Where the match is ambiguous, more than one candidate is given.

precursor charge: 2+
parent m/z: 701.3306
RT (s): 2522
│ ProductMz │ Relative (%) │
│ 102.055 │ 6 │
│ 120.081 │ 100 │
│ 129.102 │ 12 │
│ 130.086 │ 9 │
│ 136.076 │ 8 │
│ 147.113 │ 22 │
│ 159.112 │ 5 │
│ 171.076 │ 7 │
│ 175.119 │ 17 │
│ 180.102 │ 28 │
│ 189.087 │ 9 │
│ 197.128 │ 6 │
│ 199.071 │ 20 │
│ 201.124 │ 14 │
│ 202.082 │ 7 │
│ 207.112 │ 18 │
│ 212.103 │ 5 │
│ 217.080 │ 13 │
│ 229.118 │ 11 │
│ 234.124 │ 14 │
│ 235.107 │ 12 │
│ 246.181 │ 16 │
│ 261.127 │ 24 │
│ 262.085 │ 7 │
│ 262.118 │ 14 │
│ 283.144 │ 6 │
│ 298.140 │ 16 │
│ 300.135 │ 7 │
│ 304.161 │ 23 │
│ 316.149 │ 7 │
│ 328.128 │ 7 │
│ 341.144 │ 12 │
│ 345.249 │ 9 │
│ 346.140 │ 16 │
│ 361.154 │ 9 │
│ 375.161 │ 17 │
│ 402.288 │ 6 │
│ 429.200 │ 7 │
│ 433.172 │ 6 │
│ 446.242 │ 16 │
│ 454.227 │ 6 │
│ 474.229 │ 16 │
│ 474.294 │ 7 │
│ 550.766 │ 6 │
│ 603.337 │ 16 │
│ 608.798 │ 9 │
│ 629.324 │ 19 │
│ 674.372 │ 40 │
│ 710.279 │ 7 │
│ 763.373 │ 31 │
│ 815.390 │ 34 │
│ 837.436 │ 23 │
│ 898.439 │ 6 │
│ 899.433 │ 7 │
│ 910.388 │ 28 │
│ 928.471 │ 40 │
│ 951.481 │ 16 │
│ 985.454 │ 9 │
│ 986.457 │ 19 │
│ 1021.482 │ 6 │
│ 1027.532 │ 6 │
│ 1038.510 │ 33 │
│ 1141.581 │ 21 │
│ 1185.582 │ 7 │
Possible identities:
  ESFSNYAEEVVK (confidence 0.99)
Theoretical neutral mass: 1400.6460 Da
Precursor mass error: +0.5 ppm
Explained intensity: 42%
Cleavages seen: 10 of 11
From protein: Uncharacterized protein (PSYICH_LOCUS3710, A0A9P0CPN2)
Location: 673-684
Taxon: Psylliodes chrysocephalus
Measured neutral mass: 1400.647 Da
Order not fixed by the main ion series: E1-S2
Assigned peaks: {"F immonium": 120.081, "y(6)": 674.372, "y(9)": 1038.510, "y(7)": 837.436, "y(1)": 147.113, "b(2)-H2O": 199.071, "y(2)": 246.181, "y(8)": 951.481, "b(3)-H2O": 346.140, "y(5)": 603.337, "b(2)": 217.080, "y(1)-H2O": 129.102, "y(1)-NH3": 130.086, "a(2)": 189.087, "y(3)": 345.249, "Y immonium": 136.076, "y(4)": 474.294, "y(10)": 1185.582, "int. AEEV": 429.200, "b(6)-H2O": 710.279, "a(1)": 102.055, "b(4)-H2O": 433.172, "y(9)-NH3": 1021.482}
Likely also present: IM(ox)NVIGEPIDER [z=2] - y(1) 175.119, b(2) 261.127, y(2) 304.161, y(5) 629.324, y(7) 815.390, y(8) 928.471, y(10) 1141.581

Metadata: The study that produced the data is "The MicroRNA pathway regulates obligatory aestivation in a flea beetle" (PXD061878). Source organism: Psylliodes chrysocephalus. Recorded for this sample: material: whole body, adult females (pool of 4). Digestion: trypsin. Fragmentation was carried out by HCD, with Q Exactive as the instrument.